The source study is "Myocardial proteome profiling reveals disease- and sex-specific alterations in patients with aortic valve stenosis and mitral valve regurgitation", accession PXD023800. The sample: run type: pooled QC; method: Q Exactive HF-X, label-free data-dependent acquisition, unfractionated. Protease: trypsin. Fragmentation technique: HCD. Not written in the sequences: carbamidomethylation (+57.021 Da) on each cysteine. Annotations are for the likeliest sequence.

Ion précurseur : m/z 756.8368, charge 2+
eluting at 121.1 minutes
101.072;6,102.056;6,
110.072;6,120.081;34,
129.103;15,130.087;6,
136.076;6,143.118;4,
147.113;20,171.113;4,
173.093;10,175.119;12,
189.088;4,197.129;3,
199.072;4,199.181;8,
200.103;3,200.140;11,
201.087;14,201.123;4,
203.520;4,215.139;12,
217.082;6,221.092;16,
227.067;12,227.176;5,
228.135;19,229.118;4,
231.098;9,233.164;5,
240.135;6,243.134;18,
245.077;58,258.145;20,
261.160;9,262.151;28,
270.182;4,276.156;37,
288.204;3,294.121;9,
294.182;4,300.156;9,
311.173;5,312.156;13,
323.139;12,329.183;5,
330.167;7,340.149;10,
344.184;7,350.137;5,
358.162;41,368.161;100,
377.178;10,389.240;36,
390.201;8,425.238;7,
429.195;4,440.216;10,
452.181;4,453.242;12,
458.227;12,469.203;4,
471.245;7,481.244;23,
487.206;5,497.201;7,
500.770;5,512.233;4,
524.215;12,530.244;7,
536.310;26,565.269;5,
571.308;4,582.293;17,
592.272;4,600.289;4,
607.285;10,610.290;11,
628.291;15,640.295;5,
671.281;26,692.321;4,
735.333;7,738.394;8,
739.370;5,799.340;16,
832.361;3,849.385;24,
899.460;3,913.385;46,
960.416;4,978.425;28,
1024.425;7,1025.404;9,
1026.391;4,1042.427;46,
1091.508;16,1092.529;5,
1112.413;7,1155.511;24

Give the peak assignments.
y1 175.119, y2 262.151, y3 377.178, y4 524.215, y5 671.281, y6 799.340, y7 913.385, y8 1042.427, y9 1155.511, y11^2 692.321, b2 245.077, b3 358.162, b4 471.245, b5 600.289, y5-CH4SO 607.285, y7-CH4SO 849.385, y8-CH4SO 978.425, y8-H2O 1024.425, y8-NH3 1025.404, y9-CH4SO 1091.508, b2-H2O 227.067, b3-H2O 340.149, a1 102.056, a2 217.082, a3 330.167, imm Q 101.072, imm F 120.081

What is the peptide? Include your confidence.
EDILENQFM[+15.9949]DSR - near certain

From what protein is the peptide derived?
Glutathione S-transferase Mu 2 (GSTM2, P28161), residues 97 to 108.